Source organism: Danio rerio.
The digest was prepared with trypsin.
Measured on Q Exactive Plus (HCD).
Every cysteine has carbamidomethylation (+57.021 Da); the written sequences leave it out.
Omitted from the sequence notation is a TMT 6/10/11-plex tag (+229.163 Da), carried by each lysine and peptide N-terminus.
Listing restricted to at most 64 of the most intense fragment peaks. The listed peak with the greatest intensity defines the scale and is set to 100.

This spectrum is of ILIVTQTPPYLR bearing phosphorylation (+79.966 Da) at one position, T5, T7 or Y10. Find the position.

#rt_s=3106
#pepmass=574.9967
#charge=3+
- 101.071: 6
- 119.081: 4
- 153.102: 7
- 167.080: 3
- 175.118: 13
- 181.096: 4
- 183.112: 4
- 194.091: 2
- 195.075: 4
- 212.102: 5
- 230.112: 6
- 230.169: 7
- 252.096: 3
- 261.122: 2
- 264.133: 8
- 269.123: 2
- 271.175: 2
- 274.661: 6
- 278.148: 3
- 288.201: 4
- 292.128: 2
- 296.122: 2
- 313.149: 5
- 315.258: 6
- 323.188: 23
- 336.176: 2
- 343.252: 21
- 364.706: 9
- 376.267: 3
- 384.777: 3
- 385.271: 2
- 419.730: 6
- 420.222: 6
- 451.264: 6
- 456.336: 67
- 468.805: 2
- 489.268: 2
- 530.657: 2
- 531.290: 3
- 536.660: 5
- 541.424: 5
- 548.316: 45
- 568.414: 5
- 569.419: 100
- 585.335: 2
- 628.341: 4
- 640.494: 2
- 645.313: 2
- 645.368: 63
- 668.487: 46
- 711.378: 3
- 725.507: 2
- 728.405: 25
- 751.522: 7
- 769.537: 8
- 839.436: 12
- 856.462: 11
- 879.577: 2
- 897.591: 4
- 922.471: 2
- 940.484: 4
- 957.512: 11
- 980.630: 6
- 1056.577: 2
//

ILIVTQT[+79.9663]PPYLR, modified at T7. Supporting ion data: b5 at 769.537 and b6 at 897.591. Fit: T7, not T5. y5++ at 323.188, y4 at 548.316 and y5 at 645.368 can be explained by T7 but not by Y10.

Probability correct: 0.99
Assignments:
101.071 immonium Q
175.118 y1
212.102 int(TQ-H2O)
230.112 int(TQ)
230.169 whole tag
261.122 int(PY)
271.175 y2-NH3
274.661 y4++
288.201 y2
315.258 a1
323.188 y5++
343.252 b1
364.706 y6-H3PO4++
451.264 y3
456.336 b2
531.290 y4-NH3
541.424 a3
548.316 y4
569.419 b3
585.335 y10-H3PO4++
628.341 y5-NH3
640.494 a4
645.368 y5
668.487 b4
728.405 y6-H3PO4
751.522 b5-H2O
769.537 b5
856.462 y7-H3PO4
879.577 b6-H2O
897.591 b6
957.512 y8-H3PO4
980.630 b7-H3PO4
1056.577 y9-H3PO4